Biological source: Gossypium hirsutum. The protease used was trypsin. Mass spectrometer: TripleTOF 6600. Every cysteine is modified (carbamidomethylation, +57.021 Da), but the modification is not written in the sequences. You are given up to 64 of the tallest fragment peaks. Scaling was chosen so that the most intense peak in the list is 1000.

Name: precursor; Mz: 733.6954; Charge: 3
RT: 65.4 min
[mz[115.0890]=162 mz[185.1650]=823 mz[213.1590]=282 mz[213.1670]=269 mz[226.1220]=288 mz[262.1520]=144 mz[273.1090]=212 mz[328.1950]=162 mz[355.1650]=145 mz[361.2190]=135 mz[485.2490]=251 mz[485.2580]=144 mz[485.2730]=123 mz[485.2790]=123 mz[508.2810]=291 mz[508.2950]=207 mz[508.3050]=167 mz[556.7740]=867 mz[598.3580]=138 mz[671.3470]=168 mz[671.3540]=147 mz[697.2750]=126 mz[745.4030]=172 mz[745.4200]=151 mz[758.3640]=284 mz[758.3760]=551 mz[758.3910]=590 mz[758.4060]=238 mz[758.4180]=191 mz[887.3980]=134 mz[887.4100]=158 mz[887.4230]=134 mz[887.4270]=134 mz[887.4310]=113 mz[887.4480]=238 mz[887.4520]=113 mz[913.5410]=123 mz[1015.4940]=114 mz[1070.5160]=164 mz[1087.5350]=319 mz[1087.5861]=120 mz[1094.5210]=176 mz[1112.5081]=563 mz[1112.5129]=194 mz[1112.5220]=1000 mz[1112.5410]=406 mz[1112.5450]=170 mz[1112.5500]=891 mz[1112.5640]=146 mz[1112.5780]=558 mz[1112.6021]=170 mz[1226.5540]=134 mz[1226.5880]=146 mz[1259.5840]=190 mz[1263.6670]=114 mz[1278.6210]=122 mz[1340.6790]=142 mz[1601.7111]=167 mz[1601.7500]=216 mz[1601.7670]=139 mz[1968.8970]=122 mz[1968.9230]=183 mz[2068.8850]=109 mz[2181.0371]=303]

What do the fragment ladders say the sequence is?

Neutral precursor mass: 2198.064 Da, from m/z 733.6954 at charge 3+.

y series, read from the C-terminus, starting from water plus a proton (19.018):
y2 262.1520: +243.1342 = a gap consistent with D + K, or R + S
y3 361.2190: +99.0670 = V
y4 508.2810: +147.0620 = F
y5 671.3540: +163.0730 = Y
y6 758.3760: +87.0220 = S
y7 887.4270: +129.0510 = E
y8 1015.4940: +128.0670 = Q
y9 1112.5410: +97.0470 = P
y10 1226.5880: +114.0470 = N
y ion 1601.7500: +375.1620 = an unresolved gap
Remainder from the last y ion to MH+: 597.32 = an unresolved gap

Reading from the N-terminal end, the b series starts at a proton (1.007):
b ion 485.2580: +484.2507 = an unresolved gap
b ion 745.4200: +260.1620 = a gap consistent with F + L/I
b ion 1087.5350: +342.1150 = an unresolved gap

From b 485.2580, y 1601.7500 and the neutral mass: 113.07 = L/I
From b 745.4200, y 1601.7500 and the neutral mass: 147.09 = F
From b 745.4200, y 1226.5880 and the neutral mass: 228.07 = tentatively N + N

From these steps alone: (484.2507 Da)LF(228.07 Da)NPQESYFV(243.1342 Da). Read L as L or I.

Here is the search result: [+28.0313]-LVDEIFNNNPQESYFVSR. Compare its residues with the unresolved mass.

The gap of 484.2507 is [+28.0313]-LVDE, calculated 484.253.
The gap of 228.07 is NN, calculated 228.086.
The gap of 243.1342 is SR, calculated 243.133.
The whole peptide comes to 2198.064 Da, against 2198.064 measured.

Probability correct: 0.90
Fragment annotation: 262.1520: y2, 361.2190: y3, 508.2810: y4, 671.3540: y5, 758.3760: y6, 887.4270: y7, 1015.4940: y8, 1112.5410: y9, 556.7740: y9 2+, 1226.5880: y10, 1601.7500: y13, 485.2580: b4, 745.4200: b6, 1087.5350: b9, 1094.5210: y9-H2O, 1070.5160: b9-NH3, 355.1650: internal-PQE